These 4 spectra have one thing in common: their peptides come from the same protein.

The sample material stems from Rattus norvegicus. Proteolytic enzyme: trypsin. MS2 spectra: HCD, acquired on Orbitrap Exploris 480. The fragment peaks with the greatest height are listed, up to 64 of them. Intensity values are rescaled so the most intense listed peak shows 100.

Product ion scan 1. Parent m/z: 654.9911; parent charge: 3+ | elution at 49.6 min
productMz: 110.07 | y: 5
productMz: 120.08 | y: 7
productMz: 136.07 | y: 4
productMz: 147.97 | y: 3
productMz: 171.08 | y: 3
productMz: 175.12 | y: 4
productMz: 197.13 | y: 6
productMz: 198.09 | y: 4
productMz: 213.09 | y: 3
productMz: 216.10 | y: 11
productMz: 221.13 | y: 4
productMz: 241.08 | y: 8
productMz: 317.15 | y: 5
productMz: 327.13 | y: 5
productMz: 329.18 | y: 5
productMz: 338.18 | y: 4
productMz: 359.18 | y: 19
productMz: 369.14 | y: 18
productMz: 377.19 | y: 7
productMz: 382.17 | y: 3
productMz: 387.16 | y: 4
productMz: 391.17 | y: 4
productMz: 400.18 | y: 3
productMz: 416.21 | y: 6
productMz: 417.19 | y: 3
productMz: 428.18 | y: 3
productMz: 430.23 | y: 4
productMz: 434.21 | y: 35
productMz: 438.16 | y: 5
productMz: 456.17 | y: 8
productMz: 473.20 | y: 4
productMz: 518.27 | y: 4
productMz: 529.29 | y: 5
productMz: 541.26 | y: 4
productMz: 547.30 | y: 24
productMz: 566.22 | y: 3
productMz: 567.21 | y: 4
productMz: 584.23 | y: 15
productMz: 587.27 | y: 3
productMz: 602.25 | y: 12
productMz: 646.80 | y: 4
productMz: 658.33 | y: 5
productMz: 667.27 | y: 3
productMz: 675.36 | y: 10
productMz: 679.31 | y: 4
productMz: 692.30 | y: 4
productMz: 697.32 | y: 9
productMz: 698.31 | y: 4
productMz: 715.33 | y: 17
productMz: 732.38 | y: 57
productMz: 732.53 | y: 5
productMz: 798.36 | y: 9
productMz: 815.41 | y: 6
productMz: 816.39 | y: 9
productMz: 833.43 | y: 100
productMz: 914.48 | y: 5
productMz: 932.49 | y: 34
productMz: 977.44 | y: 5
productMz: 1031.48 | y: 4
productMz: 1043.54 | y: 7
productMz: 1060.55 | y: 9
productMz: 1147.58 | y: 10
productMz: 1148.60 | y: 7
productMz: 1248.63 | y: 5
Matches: {"EEQSQITSQVTGQIGW(+15.99)R": "high"}
Peak identities: y1 = 175.12 | int(QS-H2O) = 198.09 | int(QS) = 216.10 | b2-H2O = 241.08 | int(TSQ) = 317.15 | int(SQI) = 329.18 | y5^2 = 338.18 | y2-H2O = 359.18 | b3-H2O = 369.14 | y2 = 377.19 | b3 = 387.16 | y3-NH3 = 417.19 | int(SQIT) = 430.23 | y3 = 434.21 | b4-H2O = 456.17 | int(EQSQ) = 473.20 | y4-H2O = 529.29 | y4 = 547.30 | b5-H2O = 584.23 | b5 = 602.25 | y5-NH3 = 658.33 | y5 = 675.36 | b6-H2O = 697.32 | b6-NH3 = 698.31 | b6 = 715.33 | y6 = 732.38 | b7-H2O = 798.36 | y7-H2O = 815.41 | y7 = 833.43 | y8-H2O = 914.48 | y8 = 932.49 | b9 = 1031.48 | y9-NH3 = 1043.54 | y9 = 1060.55 | y10 = 1147.58 | y11 = 1248.63

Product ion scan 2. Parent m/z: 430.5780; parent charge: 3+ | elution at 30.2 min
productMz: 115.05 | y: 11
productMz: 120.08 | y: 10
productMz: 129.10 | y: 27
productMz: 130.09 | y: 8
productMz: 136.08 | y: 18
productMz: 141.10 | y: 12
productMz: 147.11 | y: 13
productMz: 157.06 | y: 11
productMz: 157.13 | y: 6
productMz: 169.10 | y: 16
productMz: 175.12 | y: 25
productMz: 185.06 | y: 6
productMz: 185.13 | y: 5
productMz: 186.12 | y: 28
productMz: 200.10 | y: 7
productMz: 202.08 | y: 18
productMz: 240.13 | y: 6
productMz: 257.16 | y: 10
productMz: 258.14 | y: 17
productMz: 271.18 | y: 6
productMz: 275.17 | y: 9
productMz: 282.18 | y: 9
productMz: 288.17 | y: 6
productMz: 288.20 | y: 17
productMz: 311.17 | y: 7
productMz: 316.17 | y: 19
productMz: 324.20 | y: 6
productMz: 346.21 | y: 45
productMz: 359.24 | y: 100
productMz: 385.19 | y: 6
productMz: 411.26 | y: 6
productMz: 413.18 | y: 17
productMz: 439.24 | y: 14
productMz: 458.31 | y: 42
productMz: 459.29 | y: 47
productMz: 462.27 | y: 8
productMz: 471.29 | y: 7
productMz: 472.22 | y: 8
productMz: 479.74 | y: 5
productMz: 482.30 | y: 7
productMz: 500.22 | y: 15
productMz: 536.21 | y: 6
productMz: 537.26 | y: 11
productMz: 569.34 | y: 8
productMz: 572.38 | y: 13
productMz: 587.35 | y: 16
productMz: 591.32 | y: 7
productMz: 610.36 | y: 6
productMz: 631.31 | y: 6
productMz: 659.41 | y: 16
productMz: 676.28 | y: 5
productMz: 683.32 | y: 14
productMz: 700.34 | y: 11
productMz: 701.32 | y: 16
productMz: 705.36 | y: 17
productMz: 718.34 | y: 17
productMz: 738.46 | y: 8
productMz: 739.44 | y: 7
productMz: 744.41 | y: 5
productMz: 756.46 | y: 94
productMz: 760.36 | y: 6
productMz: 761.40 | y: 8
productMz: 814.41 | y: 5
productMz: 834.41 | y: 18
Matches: {"SNFK(+57.02)PSLLAQK": "high"}
Peak identities: immonium F = 120.08 | y1-H2O = 129.10 | y1-NH3 = 130.09 | y1 = 147.11 | b2-NH3 = 185.06 | b2 = 202.08 | y2-H2O = 257.16 | y2-NH3 = 258.14 | y2 = 275.17 | b5^2 = 316.17 | y3 = 346.21 | int(PSLL) = 411.26 | y4 = 459.29 | y8^2 = 471.29 | int(PSLLA) = 482.30 | y5 = 572.38 | int(PSLLAQ) = 610.36 | b5 = 631.31 | y6 = 659.41 | b6-H2O = 700.34 | b6-NH3 = 701.32 | b6 = 718.34 | y7-H2O = 738.46 | y7-NH3 = 739.44 | y7 = 756.46 | b7-NH3 = 814.41

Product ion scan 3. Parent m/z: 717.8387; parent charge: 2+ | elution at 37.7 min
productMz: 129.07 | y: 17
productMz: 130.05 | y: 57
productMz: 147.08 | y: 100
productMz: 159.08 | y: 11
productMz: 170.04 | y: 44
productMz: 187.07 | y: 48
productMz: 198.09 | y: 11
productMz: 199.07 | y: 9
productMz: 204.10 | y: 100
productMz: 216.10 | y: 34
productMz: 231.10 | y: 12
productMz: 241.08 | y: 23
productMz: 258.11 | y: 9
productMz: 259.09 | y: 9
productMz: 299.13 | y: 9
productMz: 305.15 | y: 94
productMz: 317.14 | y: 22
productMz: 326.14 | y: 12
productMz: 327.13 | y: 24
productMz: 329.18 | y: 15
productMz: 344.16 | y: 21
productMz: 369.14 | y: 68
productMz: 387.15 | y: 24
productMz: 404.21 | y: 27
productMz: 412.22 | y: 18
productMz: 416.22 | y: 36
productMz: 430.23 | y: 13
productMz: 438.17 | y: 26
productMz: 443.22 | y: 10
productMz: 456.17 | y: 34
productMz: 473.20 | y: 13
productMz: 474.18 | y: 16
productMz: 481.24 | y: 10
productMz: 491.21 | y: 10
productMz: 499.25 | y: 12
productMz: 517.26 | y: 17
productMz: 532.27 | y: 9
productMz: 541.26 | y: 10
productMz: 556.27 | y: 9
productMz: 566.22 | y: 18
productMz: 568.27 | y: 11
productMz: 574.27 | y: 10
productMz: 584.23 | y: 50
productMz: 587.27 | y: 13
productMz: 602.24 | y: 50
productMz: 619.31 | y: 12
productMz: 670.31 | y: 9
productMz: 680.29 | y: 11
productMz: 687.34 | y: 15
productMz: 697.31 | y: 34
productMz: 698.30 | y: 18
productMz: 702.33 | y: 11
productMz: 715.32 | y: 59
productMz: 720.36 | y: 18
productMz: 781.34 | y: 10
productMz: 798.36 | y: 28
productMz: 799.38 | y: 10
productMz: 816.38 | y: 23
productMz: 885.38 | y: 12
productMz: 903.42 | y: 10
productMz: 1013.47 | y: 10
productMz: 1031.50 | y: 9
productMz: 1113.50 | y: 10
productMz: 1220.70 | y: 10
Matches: {"EEQSQITSQVTGQ": "very high"}
Peak identities: y1-H2O = 129.07 | y1-NH3 = 130.05 | y1 = 147.08 | int(TG) = 159.08 | y2-NH3 = 187.07 | int(QS-H2O) = 198.09 | y2 = 204.10 | int(QS) = 216.10 | a2 = 231.10 | b2-H2O = 241.08 | int(EQ) = 258.11 | b2 = 259.09 | y3 = 305.15 | int(TSQ) = 317.14 | int(QSQ-H2O) = 326.14 | int(SQI) = 329.18 | int(QSQ) = 344.16 | b3-H2O = 369.14 | b3 = 387.15 | y4 = 404.21 | int(SQIT) = 430.23 | b4-H2O = 456.17 | int(EQSQ) = 473.20 | b4 = 474.18 | y5 = 532.27 | b5-H2O = 584.23 | b5 = 602.24 | y6 = 619.31 | b6-H2O = 697.31 | b6-NH3 = 698.30 | y7-H2O = 702.33 | b6 = 715.32 | y7 = 720.36 | b7-H2O = 798.36 | b7 = 816.38 | b8-H2O = 885.38 | b8 = 903.42 | b9-H2O = 1013.47 | y10-NH3 = 1031.50 | b10-NH3 = 1113.50

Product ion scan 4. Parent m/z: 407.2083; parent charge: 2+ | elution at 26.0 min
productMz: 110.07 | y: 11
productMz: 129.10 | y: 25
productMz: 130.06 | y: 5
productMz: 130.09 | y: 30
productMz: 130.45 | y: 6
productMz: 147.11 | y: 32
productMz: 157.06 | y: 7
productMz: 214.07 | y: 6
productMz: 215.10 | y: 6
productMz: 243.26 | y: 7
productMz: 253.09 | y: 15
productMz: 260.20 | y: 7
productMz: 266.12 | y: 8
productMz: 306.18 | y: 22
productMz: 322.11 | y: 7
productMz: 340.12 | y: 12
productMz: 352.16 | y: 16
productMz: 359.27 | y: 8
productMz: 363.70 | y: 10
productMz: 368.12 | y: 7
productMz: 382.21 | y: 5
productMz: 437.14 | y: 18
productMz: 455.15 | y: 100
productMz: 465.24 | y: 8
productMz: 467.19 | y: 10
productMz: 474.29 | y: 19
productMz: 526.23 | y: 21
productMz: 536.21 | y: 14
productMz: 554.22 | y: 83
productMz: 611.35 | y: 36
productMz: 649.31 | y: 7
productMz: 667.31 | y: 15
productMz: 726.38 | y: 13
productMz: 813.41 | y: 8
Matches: {"SDHDVIK": "very high"}
Peak identities: immonium H = 110.07 | y1-H2O = 129.10 | y1-NH3 = 130.09 | y1 = 147.11 | int(DV) = 215.10 | int(DH) = 253.09 | y2 = 260.20 | y5^2 = 306.18 | b3-H2O = 322.11 | b3 = 340.12 | int(HDV) = 352.16 | y3 = 359.27 | y6^2 = 363.70 | int(DHD) = 368.12 | b4-H2O = 437.14 | b4 = 455.15 | int(HDVI) = 465.24 | int(DHDV) = 467.19 | y4 = 474.29 | a5 = 526.23 | b5-H2O = 536.21 | b5 = 554.22 | y5 = 611.35 | y6 = 726.38 | prec = 813.41

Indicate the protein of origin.
AP-2 complex subunit mu (Ap2m1, P84092).

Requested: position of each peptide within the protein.
EEQSQITSQVTGQ (146-158), EEQSQITSQVTGQIGWR (146-162), SNFKPSLLAQK (309-319), SDHDVIK (414-420).

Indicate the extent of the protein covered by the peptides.
The sequence coverage is 35 of 435 residues, equal to 8%.